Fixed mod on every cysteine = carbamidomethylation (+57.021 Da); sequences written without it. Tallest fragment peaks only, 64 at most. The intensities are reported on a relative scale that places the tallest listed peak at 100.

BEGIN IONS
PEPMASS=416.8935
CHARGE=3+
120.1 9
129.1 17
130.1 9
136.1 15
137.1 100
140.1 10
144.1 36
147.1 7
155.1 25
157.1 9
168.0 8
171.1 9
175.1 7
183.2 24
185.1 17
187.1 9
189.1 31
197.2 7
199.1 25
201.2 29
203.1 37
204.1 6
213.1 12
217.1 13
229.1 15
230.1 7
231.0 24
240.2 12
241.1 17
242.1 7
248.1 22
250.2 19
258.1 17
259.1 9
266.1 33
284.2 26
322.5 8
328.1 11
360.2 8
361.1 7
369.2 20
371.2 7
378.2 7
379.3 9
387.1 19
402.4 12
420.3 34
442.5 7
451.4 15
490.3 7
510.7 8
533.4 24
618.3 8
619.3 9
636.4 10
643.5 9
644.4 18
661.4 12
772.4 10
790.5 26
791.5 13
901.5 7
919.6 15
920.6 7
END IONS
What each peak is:
- 137.1: y1-H2O
- 155.1: y1
- 201.2: a2
- 229.1: b2
- 266.1: y2-H2O
- 284.2: y2
- 420.3: y3
- 451.4: y7-H2O²⁺
- 510.7: y8²⁺
- 533.4: y4
- 643.5: y5-H2O
- 644.4: y5-NH3
- 661.4: y5
- 772.4: y6-H2O
- 790.5: y6
- 791.5: y6 iso1
- 901.5: y7-H2O
- 919.6: y7
- 920.6: y7 iso1
Sequence: LDTEEQLK(+8.01)EK(+8.01)
How sure: 99%
Other contenders: none in contention
Mods: a heavy SILAC label on K8 and a heavy SILAC label on K10
Precursor error: +0.5 ppm
Bond coverage: 8 of 9
Organism: Homo sapiens
Neutral mass: 1247.659 Da
Order taken from the database: L1-D2

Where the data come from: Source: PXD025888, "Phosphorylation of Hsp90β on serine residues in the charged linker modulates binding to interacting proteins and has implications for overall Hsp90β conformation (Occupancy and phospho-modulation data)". The sample under study is from Homo sapiens. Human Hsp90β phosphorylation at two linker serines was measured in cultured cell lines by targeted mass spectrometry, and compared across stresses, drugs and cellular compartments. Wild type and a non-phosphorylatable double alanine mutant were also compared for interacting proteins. MS instrument: Orbitrap Fusion. Fragment tolerance: 0.5 m/z.